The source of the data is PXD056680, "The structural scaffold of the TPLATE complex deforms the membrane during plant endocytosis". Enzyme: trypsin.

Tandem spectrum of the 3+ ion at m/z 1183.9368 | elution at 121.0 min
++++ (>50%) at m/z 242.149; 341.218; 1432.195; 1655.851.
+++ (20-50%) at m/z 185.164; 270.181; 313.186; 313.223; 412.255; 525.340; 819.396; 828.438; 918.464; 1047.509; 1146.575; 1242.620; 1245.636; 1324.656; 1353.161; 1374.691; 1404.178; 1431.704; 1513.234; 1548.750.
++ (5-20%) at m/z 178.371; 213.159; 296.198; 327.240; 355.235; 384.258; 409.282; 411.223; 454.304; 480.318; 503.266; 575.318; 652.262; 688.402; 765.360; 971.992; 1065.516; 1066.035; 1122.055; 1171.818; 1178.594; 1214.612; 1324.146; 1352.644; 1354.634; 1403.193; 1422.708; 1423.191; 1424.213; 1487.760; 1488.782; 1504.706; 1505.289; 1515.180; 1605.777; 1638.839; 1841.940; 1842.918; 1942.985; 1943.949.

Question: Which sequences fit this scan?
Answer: VIGALAYGTGYGALNWTE(+57.02)PALEVVEVC(+57.02)RPC(+57.02)VK 90%

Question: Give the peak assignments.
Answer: 503.266 = y_4 | 819.396 = y_6 | 918.464 = y_7 | 1047.509 = y_8 | 1146.575 = y_9 | 1245.636 = y_10 | 1374.691 = y_11 | 1487.760 = y_12 | 1655.851 = y_14 | 828.438 = y_14^2 | 1841.940 = y_15 | 1942.985 = y_16 | 971.992 = y_16^2 | 1122.055 = y_18^2 | 1178.594 = y_19^2 | 1242.620 = y_21^2 | 1324.146 = y_22^2 | 1403.193 = y_24^2 | 1431.704 = y_25^2 | 1513.234 = y_26^2 | 1548.750 = y_27^2 | 213.159 = b_2 | 270.181 = b_3 | 341.218 = b_4 | 454.304 = b_5 | 525.340 = b_6 | 688.402 = b_7 | 1638.839 = y_14-17 | 1422.708 = y_25-18^2 | 1423.191 = y_25-17^2 | 1504.706 = y_26-17^2 | 185.164 = a_2 | 313.223 = a_4 | 242.149 = internal IGA | 313.186 = internal GALA | 355.235 = internal IGAL | 411.223 = internal PALE | 1324.656 = y_22^2 M+1 | 1432.195 = y_25^2 M+1

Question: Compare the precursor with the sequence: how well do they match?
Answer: Error in ppm: +2.5 (calculated m/z 1183.9338).